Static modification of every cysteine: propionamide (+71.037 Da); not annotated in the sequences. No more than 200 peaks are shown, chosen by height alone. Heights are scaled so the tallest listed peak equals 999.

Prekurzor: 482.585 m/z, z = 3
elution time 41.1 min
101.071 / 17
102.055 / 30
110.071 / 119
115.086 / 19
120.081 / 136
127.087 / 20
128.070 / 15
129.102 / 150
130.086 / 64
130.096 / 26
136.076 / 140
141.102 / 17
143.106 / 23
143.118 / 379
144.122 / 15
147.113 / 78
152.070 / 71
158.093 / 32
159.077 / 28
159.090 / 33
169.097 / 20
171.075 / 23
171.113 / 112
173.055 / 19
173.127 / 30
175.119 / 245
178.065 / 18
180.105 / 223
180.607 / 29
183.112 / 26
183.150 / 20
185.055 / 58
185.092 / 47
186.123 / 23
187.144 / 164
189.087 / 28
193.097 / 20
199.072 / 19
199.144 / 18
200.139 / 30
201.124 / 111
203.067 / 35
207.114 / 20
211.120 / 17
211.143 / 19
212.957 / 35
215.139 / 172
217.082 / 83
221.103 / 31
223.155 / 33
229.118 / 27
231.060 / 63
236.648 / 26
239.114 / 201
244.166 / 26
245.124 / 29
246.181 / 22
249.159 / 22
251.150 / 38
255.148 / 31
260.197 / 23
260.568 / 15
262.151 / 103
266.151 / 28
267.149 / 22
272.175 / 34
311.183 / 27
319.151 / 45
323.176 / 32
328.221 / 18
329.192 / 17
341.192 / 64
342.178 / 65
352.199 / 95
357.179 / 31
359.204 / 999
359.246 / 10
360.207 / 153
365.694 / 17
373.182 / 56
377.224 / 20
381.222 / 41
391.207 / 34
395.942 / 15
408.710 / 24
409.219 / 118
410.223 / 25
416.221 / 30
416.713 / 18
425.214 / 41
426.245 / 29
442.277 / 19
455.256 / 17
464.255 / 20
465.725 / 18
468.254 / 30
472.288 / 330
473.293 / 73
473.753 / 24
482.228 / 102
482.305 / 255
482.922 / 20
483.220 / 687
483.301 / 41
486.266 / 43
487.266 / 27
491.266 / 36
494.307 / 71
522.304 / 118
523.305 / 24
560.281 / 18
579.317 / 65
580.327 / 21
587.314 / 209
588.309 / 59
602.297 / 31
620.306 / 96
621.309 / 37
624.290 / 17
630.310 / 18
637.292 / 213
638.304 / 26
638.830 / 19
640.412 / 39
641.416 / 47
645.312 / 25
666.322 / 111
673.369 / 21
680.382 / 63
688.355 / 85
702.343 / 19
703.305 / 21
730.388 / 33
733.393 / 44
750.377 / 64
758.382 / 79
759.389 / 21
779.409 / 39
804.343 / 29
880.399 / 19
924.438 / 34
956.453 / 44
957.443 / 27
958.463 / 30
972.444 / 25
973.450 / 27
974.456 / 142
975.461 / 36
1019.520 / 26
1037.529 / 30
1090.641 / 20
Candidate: none found
Measured neutral mass: 1444.733 Da

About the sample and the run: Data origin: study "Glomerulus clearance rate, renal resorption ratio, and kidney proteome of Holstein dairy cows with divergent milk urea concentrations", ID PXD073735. Sample from Bos taurus. Conditions of this sample: strain: German Holstein; material: kidney cortex and medulla; medium: total mixed ration, 15% crude protein. Enzymatic digestion was performed using trypsin. MS used: Q Exactive HF.